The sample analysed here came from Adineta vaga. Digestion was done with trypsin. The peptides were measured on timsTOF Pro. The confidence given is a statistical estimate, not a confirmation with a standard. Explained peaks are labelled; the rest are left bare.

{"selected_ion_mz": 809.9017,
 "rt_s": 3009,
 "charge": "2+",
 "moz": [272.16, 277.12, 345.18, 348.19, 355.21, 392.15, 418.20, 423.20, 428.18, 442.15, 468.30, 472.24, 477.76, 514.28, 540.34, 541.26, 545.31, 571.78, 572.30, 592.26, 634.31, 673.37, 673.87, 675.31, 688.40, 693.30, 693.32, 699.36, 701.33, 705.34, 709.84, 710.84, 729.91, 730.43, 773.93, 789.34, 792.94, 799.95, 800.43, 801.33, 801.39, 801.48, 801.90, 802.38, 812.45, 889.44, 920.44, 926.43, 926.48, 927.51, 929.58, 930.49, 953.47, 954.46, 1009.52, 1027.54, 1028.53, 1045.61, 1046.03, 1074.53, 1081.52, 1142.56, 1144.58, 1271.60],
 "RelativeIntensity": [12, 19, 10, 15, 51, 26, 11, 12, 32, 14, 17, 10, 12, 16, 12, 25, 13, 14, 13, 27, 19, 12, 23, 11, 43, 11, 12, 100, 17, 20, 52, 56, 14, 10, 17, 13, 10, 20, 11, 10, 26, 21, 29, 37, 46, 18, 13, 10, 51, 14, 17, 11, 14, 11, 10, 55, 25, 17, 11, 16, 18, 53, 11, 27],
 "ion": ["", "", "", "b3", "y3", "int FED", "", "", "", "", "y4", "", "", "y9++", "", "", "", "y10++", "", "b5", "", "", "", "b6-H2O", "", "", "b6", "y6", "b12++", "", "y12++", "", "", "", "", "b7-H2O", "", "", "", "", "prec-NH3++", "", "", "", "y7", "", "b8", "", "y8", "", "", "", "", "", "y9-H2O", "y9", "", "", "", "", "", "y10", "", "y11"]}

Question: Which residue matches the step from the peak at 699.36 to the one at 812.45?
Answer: Difference 113.09, in line with leucine or isoleucine (L/I) (residue mass 113.08).

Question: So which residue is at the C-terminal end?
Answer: K (lysine).

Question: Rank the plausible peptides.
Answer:
* SLFEDTNLC(+57.02)AIHAK | very strong

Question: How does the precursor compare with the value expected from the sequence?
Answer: Calculated m/z 809.8983 implies an error of +4.2 ppm.

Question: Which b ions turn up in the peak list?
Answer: b3, b5, b6, b8 and b12.